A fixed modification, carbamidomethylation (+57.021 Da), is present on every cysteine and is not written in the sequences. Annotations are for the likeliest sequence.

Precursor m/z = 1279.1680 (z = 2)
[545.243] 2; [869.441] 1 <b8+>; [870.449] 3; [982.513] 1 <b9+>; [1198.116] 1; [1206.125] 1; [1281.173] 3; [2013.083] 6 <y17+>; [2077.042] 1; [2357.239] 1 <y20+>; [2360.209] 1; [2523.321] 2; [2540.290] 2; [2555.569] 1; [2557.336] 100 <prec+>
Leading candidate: LSQESPQVLLNQFPCENLLTVK
Probability: 0.60
Neutral mass: 2556.321 Da

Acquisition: Taxon: Mus musculus. The sample: extract: BONCAT-labelled protein enrichment (DBCO beads). The protease here was trypsin. MS used: timsTOF Pro.